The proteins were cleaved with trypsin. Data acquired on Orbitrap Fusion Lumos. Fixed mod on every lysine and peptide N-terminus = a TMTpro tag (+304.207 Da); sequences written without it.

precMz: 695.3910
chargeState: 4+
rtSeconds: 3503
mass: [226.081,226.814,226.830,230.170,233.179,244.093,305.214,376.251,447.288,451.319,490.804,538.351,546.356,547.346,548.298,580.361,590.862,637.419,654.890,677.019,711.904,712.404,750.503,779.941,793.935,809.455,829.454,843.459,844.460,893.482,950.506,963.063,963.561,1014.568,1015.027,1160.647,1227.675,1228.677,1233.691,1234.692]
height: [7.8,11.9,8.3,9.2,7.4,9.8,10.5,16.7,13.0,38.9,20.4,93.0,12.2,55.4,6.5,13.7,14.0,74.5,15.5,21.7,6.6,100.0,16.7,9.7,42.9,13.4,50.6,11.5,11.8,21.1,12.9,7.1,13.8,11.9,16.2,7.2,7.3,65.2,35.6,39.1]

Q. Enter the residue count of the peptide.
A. A total of 16 residues.

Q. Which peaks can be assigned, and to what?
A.
451.32	y1 +K
538.35	y2 +S
637.42	y3 +V
750.50	y4 +I
548.30	b2 +QD
490.80	b3^2+ +K
547.35	b4^2+ +I
590.86	b5^2+ +S
654.89	b6^2+ +Q
712.40	b7^2+ +D
793.94	b8^2+ +Y
829.45	b9^2+ +A
893.48	b10^2+ +Q
950.51	b11^2+ +N
1015.03	b12^2+ +E
244.09	internal-QD
305.21	cleaved tag

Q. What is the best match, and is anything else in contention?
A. QDKISQDYAQNEIVSK [very high, 99%]

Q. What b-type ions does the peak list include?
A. b2, b3, b4, b5, b6, b7, b8, b9, b10, b11 and b12.